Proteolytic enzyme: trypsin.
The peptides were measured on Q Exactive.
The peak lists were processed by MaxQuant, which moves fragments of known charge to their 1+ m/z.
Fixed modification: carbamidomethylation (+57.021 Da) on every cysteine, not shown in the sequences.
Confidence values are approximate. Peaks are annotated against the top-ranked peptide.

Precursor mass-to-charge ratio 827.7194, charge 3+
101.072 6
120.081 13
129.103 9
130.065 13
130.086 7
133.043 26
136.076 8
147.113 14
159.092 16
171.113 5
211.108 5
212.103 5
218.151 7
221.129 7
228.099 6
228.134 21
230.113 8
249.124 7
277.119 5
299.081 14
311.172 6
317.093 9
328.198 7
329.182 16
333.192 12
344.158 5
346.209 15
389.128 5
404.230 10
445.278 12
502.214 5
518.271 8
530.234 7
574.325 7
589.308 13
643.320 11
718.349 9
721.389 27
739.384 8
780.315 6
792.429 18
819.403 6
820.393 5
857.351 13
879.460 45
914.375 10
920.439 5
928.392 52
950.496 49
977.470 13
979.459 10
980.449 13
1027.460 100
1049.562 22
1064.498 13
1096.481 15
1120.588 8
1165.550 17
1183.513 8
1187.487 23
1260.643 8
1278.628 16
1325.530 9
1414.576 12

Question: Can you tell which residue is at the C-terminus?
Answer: Lysine, i.e. K.

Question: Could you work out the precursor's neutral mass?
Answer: By the relation M = (m/z − 1.00728) × 3, M is 2480.136 Da.

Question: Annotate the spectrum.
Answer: 147.113 [y1] | 218.151 [y2] | 346.209 [y3] | 445.278 [y4] | 574.325 [y5] | 721.389 [y6] | 792.429 [y7] | 879.460 [y8] | 950.496 [y9] | 1049.562 [y10] | 502.214 [b4] | 857.351 [b7] | 928.392 [b8] | 1027.460 [b9] | 1187.487 [b10] | 129.103 [y1-H2O] | 130.086 [y1-NH3] | 328.198 [y3-H2O] | 329.182 [y3-NH3] | 1414.576 [b13-H2O] | 171.113 [int AV] | 212.103 [int ASA-H2O] | 228.134 [int VQ] | 230.113 [int ASA] | 249.124 [int FE-CO] | 277.119 [int FE] | 101.072 [Q immonium] | 120.081 [F immonium] | 133.043 [C(cam) immonium]

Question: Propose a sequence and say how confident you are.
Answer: IPMCPEEAVCSSAVASAFEVQAK (prob. 99%)

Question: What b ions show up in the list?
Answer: b4, b7, b8, b9 and b10.

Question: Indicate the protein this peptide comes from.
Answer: Pyruvate kinase 1 (PYK1, P30615), residues 373 to 395; the same sequence is also encoded elsewhere (other genes: 1).